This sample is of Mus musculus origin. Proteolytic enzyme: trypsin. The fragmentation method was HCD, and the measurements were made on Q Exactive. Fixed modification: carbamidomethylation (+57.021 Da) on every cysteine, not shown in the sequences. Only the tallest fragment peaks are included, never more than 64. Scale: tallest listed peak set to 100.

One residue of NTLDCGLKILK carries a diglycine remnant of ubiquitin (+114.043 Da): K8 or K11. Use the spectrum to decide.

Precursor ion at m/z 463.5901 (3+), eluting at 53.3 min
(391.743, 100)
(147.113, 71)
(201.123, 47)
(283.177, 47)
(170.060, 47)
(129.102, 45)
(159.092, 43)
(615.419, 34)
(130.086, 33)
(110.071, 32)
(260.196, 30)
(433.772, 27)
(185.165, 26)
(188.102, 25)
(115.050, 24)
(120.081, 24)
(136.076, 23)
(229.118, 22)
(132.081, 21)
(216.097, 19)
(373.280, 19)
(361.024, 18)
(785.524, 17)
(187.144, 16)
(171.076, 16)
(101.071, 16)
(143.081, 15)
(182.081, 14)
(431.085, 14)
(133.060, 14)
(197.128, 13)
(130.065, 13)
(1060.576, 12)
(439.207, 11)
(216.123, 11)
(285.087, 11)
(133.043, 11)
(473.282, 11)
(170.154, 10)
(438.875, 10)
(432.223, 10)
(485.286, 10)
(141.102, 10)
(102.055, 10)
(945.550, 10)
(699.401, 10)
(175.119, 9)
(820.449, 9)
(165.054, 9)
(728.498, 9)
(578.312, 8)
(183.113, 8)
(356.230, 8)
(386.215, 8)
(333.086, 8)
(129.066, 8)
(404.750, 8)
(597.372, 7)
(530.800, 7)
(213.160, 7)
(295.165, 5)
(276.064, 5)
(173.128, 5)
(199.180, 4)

NTLDCGLK[GG]ILK, with K8 as the site. When tested against y1 at 147.113, y2 at 260.196 and y3 at 373.280, the placement at K8 holds and the placement at K11 does not.

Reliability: near certain
Peak assignments:
- 129.102: y1-H2O
- 130.086: y1-NH3
- 133.043: imm C(cam)
- 147.113: y1
- 187.144: y3^2
- 188.102: a2
- 216.097: b2
- 260.196: y2
- 333.086: internal DCG
- 373.280: y3
- 473.282: y7^2
- 530.800: y8^2
- 615.419: y4
- 728.498: y5
- 785.524: y6
- 945.550: y7
- 1060.576: y8